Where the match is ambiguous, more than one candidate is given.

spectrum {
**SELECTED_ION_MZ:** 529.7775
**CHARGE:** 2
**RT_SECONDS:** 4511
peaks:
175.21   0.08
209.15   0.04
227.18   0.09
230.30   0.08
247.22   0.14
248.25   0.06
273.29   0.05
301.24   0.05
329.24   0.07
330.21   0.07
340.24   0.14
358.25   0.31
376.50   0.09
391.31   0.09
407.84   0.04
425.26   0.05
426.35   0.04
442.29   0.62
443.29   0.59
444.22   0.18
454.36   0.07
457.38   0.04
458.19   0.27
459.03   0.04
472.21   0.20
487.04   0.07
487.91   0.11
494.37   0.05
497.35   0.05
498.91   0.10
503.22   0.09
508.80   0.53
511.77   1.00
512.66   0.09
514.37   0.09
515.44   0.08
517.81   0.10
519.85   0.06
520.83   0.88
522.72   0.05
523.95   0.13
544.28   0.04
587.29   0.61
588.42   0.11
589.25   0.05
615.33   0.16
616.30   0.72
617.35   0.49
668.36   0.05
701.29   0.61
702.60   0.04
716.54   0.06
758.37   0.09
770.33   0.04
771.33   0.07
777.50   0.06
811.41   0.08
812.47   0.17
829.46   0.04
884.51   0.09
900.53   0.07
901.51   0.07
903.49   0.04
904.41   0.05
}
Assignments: y1 +R at 175.21 | y3 +SE at 391.31 | y5 +PV at 587.29 | y6 +N at 701.29 | y7^2+ +L at 407.84 | y8^2+ +T at 458.19 | b3 +[Acetyl]-TTL at 358.25 | b4 +N at 472.21 | b6 +PV at 668.36 | b8 +SE at 884.51 | b2-18 at 227.18 | b3-18 at 340.24 | b4-18 at 454.36 | a3 at 330.21 | p-18^2+ at 520.83 | y5 M+1 at 588.42
Ranked matches:
#1 [Acetyl]-TTLNPVSER (0.99)
Chemical formula: C44H75N13O17; Mass error: +0.1 ppm; Explained intensity: 34%; Protein match: Pre-rRNA-processing protein TSR2 homolog (PAPYR_3690, A0ABQ8UM76); Protein positions: 2-10; Organism: Paratrimastix pyriformis; Precursor neutral mass: 1057.540 Da; Stretches of unproven order: P5-V6, S7-E8

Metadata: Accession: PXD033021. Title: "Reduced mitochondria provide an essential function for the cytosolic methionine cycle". Sample source (organism): Paratrimastix pyriformis. Sample conditions: material: cells; tmt channels: differential centrifugation subcellular fractions (LOPIT). Peptides were generated by digestion with trypsin. Instrument: Orbitrap Fusion, CID. Low-resolution MS/MS; allow 0.5 m/z on fragment masses.